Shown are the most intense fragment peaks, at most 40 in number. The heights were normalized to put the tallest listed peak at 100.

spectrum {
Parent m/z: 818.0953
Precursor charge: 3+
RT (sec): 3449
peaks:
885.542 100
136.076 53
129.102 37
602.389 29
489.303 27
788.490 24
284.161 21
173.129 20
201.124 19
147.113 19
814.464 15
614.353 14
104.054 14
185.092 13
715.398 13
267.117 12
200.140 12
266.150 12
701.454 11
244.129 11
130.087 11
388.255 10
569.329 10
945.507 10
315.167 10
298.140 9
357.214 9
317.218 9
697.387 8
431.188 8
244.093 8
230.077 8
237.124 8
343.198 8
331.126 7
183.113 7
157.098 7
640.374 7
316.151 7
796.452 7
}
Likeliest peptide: AKDSLVTVMYTDNEPSVITAAVK (confident)
PTMs: none; Mass error: +3.0 ppm; Share of listed intensity explained: 95%; Bonds covered: 14 of 22; From protein: HEAT repeat domain-containing protein (HMPREF9195_01524, A0AA87NPX7); Location: 133-155; Residues the ladder does not order: A1-K2, S4-V6, Y10-E14, A21-V22
Assigned peaks: [(104.054, "immonium M"), (129.102, "y(1)-H2O"), (130.087, "y(1)-NH3"), (136.076, "immonium Y"), (147.113, "y(1)"), (157.098, "int(PS-CO)"), (173.129, "int(SL-CO)"), (183.113, "b(2)-NH3"), (185.092, "int(PS)"), (200.140, "b(2)"), (201.124, "int(SL)"), (230.077, "int(DN)"), (244.093, "int(NE)"), (244.129, "int(KD)"), (266.150, "int(PSV-H2O)"), (284.161, "int(PSV)"), (298.140, "b(3)-NH3"), (315.167, "b(3)"), (316.151, "int(DSL)"), (317.218, "y(3)"), (331.126, "int(TDN)"), (343.198, "int(TAAV)"), (357.214, "int(ITAA)"), (388.255, "y(4)"), (489.303, "y(5)"), (569.329, "int(PSVITA)"), (602.389, "y(6)"), (614.353, "b(6)"), (697.387, "b(7)-H2O"), (701.454, "y(7)"), (715.398, "b(7)"), (788.490, "y(8)"), (796.452, "b(8)-H2O"), (814.464, "b(8)"), (885.542, "y(9)"), (945.507, "b(9)")]

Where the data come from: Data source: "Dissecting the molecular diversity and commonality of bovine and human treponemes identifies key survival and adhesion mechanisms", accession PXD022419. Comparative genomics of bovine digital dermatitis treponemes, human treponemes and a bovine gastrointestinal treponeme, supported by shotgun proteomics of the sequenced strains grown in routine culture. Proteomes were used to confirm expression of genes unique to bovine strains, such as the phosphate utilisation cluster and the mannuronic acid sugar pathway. Conditions of this sample: material: cell pellet. Digestion was done with trypsin. Acquisition instrument: Q Exactive.